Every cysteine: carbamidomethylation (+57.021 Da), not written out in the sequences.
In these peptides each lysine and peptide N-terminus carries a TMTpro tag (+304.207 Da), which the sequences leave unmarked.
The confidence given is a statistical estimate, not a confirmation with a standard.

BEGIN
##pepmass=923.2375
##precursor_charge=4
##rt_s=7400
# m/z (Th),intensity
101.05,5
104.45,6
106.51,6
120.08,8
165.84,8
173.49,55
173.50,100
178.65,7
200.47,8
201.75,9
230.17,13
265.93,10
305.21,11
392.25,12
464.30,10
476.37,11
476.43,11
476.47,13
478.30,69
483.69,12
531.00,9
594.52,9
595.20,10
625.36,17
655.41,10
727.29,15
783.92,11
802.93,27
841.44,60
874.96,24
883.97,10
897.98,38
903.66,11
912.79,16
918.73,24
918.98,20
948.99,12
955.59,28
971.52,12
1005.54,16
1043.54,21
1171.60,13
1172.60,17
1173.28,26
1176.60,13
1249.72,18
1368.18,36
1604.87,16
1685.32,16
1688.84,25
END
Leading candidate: SMKPPGGESSDLFGSPEEGISSSKPNR
Probability: 0.90
Also possible: nothing close
Formula: C140[13C]21H260N36[15N]6O53S
Calculated mass: 3688.9188 Da
Precursor mass error: +0.6 ppm
Matched intensity: 49%
Bond coverage: 9 of 26
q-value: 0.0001
From protein: Jupiter microtubule associated homolog 2 (Jpt2, Q6PGH2)
Position in protein: 16-42
Protein's organism: Mus musculus
Residues whose order the peaks leave open: M2-K3, P4-S10, G14-S15, P16-E18, G19-N26
Assignments: 1249.72 (y(9)), 625.36 (y(9)^2), 1604.87 (y(12)), 802.93 (y(12)^2), 874.96 (y(14)^2), 1368.18 (y(24)^2), 392.25 (b(1)), 955.59 (b(3)), 478.30 (b(3)^2), 783.92 (b(10)^2), 841.44 (b(11)^2), 897.98 (b(12)^2), 971.52 (b(13)^2), 1043.54 (b(15)^2), 1172.60 (b(26)^3), 918.73 (parent-H2O^4), 918.98 (parent-NH3^4), 120.08 (immonium F), 305.21 (whole tag)

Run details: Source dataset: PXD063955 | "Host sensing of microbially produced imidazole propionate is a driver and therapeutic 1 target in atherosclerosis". This sample is of Mus musculus origin. Enzyme: trypsin. Mass spectrometer: Orbitrap Fusion. Fragmentation method: HCD.